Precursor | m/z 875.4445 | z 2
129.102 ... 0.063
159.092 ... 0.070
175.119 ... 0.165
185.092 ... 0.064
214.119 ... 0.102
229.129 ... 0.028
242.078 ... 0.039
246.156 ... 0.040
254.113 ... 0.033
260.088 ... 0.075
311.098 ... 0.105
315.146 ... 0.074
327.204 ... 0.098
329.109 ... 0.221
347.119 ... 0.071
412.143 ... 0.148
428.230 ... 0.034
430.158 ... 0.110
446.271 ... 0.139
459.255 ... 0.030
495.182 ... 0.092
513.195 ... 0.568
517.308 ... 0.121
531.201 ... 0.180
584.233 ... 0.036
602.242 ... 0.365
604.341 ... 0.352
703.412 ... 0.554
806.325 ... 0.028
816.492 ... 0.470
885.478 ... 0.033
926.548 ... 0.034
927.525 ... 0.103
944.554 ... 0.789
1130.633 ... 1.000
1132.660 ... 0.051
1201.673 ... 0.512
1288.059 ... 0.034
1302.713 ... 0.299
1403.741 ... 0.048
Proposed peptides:
  [Carbamyl]-DTSTTAWQIVSATVAR, probability 80%
  anything else, probability 20%
Precursor neutral mass: 1748.874 Da
Peak identities:
- 1130.633: y10
- 944.554: y9
- 703.412: y7
- 1201.673: y11
- 816.492: y8
- 602.242: b6-H2O
- 604.341: y6
- 1302.713: y12
- 329.109: b3-H2O
- 531.201: b5-H2O
- 175.119: y1
- 446.271: y4
- 517.308: y5
- 430.158: b4-H2O
- 927.525: y9-NH3
- 260.088: b2
- 315.146: int WQ
- 347.119: b3
- 159.092: Imm-W
- 246.156: y2
- 242.078: b2-H2O
- 926.548: y9-H2O
- 428.230: int WQI
- 229.129: y2-NH3
- 806.325: b7

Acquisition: Sample origin: Mus musculus. Cleavage enzyme: trypsin. Instrument for these spectra: Q Exactive HF.